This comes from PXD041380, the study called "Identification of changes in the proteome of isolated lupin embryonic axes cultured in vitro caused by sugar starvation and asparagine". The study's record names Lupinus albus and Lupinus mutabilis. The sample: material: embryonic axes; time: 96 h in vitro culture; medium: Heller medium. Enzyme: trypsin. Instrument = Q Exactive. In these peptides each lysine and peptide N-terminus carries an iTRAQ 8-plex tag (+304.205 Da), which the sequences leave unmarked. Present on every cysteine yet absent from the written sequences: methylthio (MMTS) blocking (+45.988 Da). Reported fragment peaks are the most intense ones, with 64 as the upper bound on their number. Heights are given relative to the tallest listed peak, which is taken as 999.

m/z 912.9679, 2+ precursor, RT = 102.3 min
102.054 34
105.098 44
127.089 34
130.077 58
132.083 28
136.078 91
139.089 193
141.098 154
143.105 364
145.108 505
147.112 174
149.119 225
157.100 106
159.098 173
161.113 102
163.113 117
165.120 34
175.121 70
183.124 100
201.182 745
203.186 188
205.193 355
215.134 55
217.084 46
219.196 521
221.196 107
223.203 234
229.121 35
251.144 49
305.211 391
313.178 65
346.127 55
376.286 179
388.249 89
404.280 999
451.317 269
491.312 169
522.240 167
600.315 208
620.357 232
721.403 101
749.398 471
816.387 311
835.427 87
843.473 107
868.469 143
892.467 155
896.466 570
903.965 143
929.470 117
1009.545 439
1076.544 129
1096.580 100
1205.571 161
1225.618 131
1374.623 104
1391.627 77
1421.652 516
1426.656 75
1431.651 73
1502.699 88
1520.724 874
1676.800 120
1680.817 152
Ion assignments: 404.280 (b1) | 896.466 (b5) | 1421.652 (y9) | 749.398 (b4) | 1009.545 (b6) | 305.211 (cleaved tag) | 816.387 (y4) | 451.317 (y1) | 620.357 (b3) | 600.315 (y2) | 376.286 (a1) | 491.312 (b2) | 1205.571 (y7) | 868.469 (a5) | 903.965 (precursor-18(2+)) | 1225.618 (b8) | 1076.544 (y6) | 929.470 (y5) | 1374.623 (b9) | 721.403 (a4) | 1096.580 (b7) | 346.127 (int SEE) | 217.084 (int SE) | 102.054 (Imm-E)
Proposed sequence: VSEEFISECK - confident, 99%
PTMs: only the fixed ones
Explained intensity: 46%
Bond coverage: 9 of 9
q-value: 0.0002
Measured neutral mass: 1823.921 Da